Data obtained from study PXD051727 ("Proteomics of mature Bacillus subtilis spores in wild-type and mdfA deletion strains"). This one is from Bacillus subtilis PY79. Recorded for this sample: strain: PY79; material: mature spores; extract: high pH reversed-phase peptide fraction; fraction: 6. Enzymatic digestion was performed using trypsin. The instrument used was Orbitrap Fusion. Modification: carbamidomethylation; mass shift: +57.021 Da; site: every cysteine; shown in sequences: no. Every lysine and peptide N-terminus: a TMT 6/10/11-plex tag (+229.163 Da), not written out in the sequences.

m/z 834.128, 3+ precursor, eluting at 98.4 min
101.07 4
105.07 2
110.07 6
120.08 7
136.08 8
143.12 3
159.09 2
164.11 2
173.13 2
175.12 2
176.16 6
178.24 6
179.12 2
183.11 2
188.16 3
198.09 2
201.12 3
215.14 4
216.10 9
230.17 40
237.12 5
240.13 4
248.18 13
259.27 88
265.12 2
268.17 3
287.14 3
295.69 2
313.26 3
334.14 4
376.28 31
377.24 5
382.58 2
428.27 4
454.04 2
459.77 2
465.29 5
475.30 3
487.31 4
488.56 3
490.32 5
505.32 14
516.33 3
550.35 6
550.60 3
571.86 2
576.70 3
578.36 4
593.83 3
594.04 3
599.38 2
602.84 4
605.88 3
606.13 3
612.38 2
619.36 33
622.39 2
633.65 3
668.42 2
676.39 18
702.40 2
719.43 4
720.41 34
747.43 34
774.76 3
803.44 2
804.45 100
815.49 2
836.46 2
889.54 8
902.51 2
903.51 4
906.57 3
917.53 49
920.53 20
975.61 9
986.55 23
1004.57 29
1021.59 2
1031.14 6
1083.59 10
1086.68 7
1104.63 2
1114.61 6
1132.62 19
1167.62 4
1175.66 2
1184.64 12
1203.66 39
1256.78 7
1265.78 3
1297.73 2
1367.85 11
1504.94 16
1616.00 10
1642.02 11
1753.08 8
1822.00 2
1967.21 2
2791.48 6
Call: FLEGAGLSQAITYSLTNEK (0.99)
Modifications: only the fixed ones
Theoretical neutral mass: 2499.3626 Da
Matched intensity: 65%
Cleavages seen: 16 of 18
Protein: Phenylalanine--tRNA ligase beta subunit (pheT, P17922)
Organism: Bacillus subtilis
Matched peaks:
* 804.45 = b6
* 917.53 = b7
* 230.17 = whole tag
* 1203.66 = b10
* 720.41 = y4
* 747.43 = b5
* 619.36 = b3
* 376.28 = y1
* 1004.57 = b8
* 986.55 = b8-H2O
* 920.53 = y6
* 1132.62 = b9
* 676.39 = b4
* 505.32 = y2
* 1184.64 = y8
* 1083.59 = y7
* 216.10 = int SQ
* 136.08 = immonium Y
* 889.54 = a7
* 120.08 = immonium F
* 1114.61 = b9-H2O
* 377.24 = b1
* 237.12 = int TY-CO
* 490.32 = b2
* 101.07 = immonium Q
* 1167.62 = y8-NH3
* 487.31 = y2-H2O
* 903.51 = y6-NH3
* 719.43 = a5
* 215.14 = int IT
* 287.14 = int SQA
* 201.12 = int LS
* 702.40 = y4-H2O
* 198.09 = int SQ-H2O
* 173.13 = int LS-CO
* 265.12 = int TY
* 902.51 = y6-H2O
* 183.11 = int LS-H2O
* 1175.66 = a10
* 1104.63 = a9
* 1297.73 = y9
* 815.49 = y5-H2O